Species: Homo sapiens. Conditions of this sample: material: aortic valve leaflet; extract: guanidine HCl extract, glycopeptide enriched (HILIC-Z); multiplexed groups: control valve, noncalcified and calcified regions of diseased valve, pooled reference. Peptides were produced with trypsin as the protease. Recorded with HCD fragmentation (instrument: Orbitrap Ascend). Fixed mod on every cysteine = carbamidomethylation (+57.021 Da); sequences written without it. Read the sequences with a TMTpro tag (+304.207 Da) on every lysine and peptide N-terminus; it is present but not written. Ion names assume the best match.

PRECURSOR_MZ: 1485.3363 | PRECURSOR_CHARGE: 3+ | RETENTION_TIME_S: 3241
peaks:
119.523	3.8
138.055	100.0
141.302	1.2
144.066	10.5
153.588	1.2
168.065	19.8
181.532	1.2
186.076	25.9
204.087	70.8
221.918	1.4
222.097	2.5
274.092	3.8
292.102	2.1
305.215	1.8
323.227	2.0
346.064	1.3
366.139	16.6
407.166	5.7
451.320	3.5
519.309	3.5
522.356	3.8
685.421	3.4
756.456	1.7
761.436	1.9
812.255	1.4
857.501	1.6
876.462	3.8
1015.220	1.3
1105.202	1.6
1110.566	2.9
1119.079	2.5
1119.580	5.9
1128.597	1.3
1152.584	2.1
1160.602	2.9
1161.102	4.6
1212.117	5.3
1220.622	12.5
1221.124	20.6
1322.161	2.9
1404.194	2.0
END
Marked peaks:
ox HexNAc fragment	138.055
ox HexNAc fragment	144.066
ox HexNAc-2H2O	168.065
ox HexNAc-H2O	186.076
ox HexNAc	204.087
whole tag	305.215
ox HexHexNAc	366.139
y1	451.320
b2	519.309
y2	522.356
y3	685.421
y4	756.456
b4	761.436
y5	857.501
b5	876.462
Y0^2	1119.079
Y0^2 isotope	1119.580
Y1^2	1220.622
Y1^2 isotope	1221.124
Y2^2	1322.161
Leading candidate: VDLEDFENNTAYAK, glycosylated (about 2216 Da of glycan, composition uncertain), taking the precursor as the M+1 isotope peak (90%)